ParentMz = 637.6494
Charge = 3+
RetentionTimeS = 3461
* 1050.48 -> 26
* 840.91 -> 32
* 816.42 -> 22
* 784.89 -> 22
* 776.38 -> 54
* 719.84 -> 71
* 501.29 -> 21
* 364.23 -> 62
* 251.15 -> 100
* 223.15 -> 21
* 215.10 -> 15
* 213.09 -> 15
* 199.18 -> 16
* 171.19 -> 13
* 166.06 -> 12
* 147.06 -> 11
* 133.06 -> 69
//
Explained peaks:
mz,ion
133.06,y1
251.15,b2
364.23,b3
501.29,b4
816.42,b6
719.84,b11^2+
776.38,b12^2+
215.10,y2-NH3
223.15,a2
213.09,internal PD
Possible identities:
1. LHLHEWIC(+57.02)HPDLQVN (confident, 99%)
PTMs: carbamidomethylation on C8 | Elemental formula: C86H127N25O23S | Monoisotopic mass: 1909.9257 Da | Precursor error: +0.3 ppm | Intensity explained: 77% | Backbone bonds with an ion: 7 of 14 | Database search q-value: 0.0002 | Observed mass: 1909.926 Da | Cleavage: one end was not made by the enzyme | Order not fixed by the main ion series: L1-H2, E5-W6, I7-D11, Q13-V14

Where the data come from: The sample is from Mus musculus. Experimental condition: material: soleus muscle fiber sarcoplasm, laser-microdissected; extract: tryptic digest. The digestion used trypsin. Spectra were acquired on Q Exactive.